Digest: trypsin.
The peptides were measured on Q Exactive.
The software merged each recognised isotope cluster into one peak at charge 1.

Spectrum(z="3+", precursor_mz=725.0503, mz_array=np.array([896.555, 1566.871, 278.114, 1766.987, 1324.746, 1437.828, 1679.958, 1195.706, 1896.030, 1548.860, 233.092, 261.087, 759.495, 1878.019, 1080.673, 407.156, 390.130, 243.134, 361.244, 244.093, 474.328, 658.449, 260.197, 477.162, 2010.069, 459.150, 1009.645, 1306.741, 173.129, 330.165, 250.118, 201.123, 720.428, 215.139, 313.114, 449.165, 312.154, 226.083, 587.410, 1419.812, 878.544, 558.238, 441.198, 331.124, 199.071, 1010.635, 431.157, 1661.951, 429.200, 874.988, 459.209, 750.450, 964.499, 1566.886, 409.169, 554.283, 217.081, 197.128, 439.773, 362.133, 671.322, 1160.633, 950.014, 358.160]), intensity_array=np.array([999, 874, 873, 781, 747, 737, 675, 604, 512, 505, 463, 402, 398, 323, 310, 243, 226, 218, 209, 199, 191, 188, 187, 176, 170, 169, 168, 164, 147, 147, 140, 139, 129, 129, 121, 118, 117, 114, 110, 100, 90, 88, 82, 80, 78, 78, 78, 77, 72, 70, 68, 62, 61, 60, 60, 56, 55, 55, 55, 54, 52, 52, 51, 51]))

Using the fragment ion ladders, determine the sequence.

Neutral mass 2172.129 Da (precursor m/z 725.0503, 3+).

y ladder (C-terminus first), start = water + proton (19.018):
y2 260.197: +241.179 = a gap that fits K + L/I (order open)
y3 361.244: +101.047 = T
y4 474.328: +113.084 = L/I
y5 587.410: +113.082 = L/I
y6 658.449: +71.039 = A
y7 759.495: +101.046 = T
y8 896.555: +137.060 = H
y9 1009.645: +113.090 = L/I
y10 1080.673: +71.028 = A
y11 1195.706: +115.033 = D
y12 1324.746: +129.040 = E
y13 1437.828: +113.082 = L/I
y14 1566.871: +129.043 = E
y15 1679.958: +113.087 = L/I
y16 1766.987: +87.029 = S
y17 1896.030: +129.043 = E
y18 2010.069: +114.039 = N
Difference between MH+ and the last y ion: 163.07 = Y

b series (read from the N-terminus; start 1.007, a proton):
b2 278.114: +277.107 = a gap that fits N + Y (order open)
b3 407.156: +129.042 = E

That gives YNESLELEDALHTALLT{241.179}; these steps do not settle the rest. Any L could be I.

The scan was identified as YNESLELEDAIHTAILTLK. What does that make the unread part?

- LK: calculated 241.179, observed 241.179
Peptide mass: 2172.131 Da (calculated).

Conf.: 0.99
Marked peaks: 260.197 -> y2 | 361.244 -> y3 | 474.328 -> y4 | 587.410 -> y5 | 658.449 -> y6 | 759.495 -> y7 | 896.555 -> y8 | 1009.645 -> y9 | 1080.673 -> y10 | 1195.706 -> y11 | 1324.746 -> y12 | 1437.828 -> y13 | 1566.871 -> y14 | 1679.958 -> y15 | 1766.987 -> y16 | 1896.030 -> y17 | 2010.069 -> y18 | 278.114 -> b2 | 407.156 -> b3 | 878.544 -> y8-H2O | 439.773 -> y8-H2O++ | 1306.741 -> y12-H2O | 1419.812 -> y13-H2O | 1548.860 -> y14-H2O | 1661.951 -> y15-H2O | 874.988 -> y16-H2O++ | 1878.019 -> y17-H2O | 261.087 -> b2-NH3 | 390.130 -> b3-NH3 | 477.162 -> b4-NH3 | 250.118 -> a2 | 173.129 -> int SL-CO | 197.128 -> int LT-H2O | 199.071 -> int ES-H2O | 201.123 -> int SL | 215.139 -> int LT | 217.081 -> int ES | 226.083 -> int NE-H2O | 243.134 -> int LE | 244.093 -> int NE | 312.154 -> int ESL-H2O | 313.114 -> int NES-H2O | 330.165 -> int ESL | 331.124 -> int NES | 358.160 -> int LED | 429.200 -> int LEDA | 459.209 -> int ESLE